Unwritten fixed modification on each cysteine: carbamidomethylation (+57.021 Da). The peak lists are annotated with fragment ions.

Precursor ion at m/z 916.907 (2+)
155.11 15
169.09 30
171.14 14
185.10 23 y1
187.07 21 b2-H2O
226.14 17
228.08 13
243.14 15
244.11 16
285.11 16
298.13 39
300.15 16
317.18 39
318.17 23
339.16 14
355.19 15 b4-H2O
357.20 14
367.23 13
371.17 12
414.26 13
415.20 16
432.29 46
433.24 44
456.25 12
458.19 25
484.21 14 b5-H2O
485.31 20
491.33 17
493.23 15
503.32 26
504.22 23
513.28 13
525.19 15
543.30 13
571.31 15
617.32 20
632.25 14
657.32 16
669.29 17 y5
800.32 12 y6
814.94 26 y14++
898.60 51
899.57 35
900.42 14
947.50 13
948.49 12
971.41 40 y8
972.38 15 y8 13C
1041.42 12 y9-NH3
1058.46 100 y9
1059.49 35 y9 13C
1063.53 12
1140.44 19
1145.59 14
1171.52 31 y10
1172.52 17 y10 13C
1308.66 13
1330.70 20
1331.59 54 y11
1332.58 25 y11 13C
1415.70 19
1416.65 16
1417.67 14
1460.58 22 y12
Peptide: GFPAECISGNMNQNQR[Label:13C(6)15N(4)], probability 99%
Modifications: a heavy SILAC label on R16 | Chemical formula: C67[13C]6H115N21[15N]4O26S2 | Monoisotopic mass: 1831.7969 Da | Explained intensity: 34%

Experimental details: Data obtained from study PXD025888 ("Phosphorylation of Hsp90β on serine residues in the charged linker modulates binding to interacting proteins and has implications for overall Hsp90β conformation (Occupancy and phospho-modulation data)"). Sample from Homo sapiens. MS used: Orbitrap Fusion. Fragment tolerance: 0.5 m/z.